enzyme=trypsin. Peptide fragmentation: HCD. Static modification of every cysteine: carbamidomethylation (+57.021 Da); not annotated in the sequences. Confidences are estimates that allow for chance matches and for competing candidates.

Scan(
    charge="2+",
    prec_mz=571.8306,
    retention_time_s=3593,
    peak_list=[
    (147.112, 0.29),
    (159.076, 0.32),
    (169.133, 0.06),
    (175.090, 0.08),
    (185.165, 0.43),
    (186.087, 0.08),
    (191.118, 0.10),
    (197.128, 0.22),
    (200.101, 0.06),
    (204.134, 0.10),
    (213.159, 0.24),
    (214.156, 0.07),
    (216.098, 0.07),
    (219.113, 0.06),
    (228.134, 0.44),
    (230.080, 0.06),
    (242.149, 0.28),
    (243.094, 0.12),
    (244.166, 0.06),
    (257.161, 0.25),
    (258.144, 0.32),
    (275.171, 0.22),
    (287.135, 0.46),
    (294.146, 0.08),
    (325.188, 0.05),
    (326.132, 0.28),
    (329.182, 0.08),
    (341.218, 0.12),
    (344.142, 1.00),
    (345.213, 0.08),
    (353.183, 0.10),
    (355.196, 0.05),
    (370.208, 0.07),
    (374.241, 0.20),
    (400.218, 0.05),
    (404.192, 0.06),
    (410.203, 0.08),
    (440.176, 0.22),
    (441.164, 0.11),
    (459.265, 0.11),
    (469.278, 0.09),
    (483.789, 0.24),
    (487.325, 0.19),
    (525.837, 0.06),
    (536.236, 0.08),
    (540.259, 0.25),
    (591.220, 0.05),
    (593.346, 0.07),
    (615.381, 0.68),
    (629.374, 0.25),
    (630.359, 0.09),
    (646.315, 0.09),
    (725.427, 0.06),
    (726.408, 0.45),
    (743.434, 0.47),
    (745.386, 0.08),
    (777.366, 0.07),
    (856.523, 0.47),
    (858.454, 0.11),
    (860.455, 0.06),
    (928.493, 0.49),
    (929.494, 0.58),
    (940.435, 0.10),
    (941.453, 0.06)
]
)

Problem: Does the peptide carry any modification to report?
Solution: The answer is no.

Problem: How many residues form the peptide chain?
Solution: 11 residues in total.

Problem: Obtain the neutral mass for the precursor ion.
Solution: 1141.647 Da; that is (m/z − 1.00728) times 2.

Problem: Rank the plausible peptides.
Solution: SAQLQGALVQK (prob. 0.99)

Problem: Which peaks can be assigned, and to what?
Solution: 147.11: y1, 159.08: b2, 242.15: internal GAL, 257.16: y2-H2O, 258.14: y2-NH3, 275.17: y2, 287.14: b3, 341.22: internal LVQ, 370.21: internal QLQ, 374.24: y3, 400.22: b4, 487.33: y4, 615.38: y6, 726.41: y7-NH3, 743.43: y7, 856.52: y8

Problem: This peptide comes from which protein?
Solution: Uncharacterized protein (B9G79_14865, A0A1Z3NBA3, Bdellovibrio bacteriovorus), residues 106 to 116.

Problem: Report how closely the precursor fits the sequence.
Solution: The calculated m/z comes out at 571.8300, for an error of +1.0 ppm.

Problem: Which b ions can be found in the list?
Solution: b2, b3 and b4.